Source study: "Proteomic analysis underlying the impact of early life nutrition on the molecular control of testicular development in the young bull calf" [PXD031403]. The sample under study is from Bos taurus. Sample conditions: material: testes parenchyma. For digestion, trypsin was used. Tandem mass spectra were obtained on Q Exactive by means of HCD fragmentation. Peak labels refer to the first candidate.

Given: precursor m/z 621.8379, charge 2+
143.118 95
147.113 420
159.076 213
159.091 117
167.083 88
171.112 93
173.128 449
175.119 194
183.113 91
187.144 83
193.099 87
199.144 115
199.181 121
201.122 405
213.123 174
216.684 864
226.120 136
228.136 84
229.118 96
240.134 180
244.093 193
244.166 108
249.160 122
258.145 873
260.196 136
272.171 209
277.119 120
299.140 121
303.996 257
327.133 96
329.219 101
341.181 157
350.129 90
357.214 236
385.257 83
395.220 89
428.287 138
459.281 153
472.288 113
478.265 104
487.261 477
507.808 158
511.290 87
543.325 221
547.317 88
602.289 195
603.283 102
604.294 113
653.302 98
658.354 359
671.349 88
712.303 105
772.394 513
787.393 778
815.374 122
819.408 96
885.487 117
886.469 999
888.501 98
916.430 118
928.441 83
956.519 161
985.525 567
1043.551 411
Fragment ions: 175.119 y_1 +R; 272.171 y_2 +P; 385.257 y_3 +L; 472.288 y_4 +S; 543.325 y_5 +A; 658.354 y_6 +D; 787.393 y_7 +E; 886.469 y_8 +V; 985.525 y_9 +V; 159.076 b_2 +TG; 258.145 b_3 +V; 357.214 b_4 +V; 240.134 b_3-18; 329.219 a_4
Top candidate: TGVVVEDASLPR
Confidence: 0.99
Next best: none
Modified residues: none
Calculated monoisotopic mass: 1241.6616 Da
Observed mass: 1241.661 Da
Order not shown by the fragments: T1-G2
Probable second peptide in the scan: TVSALGLDPSGAR/2 at m/z 622.34, with 201.122 b_2; 487.261 y_5; 602.289 y_6; 772.394 y_8; 956.519 y_10; 1043.551 y_11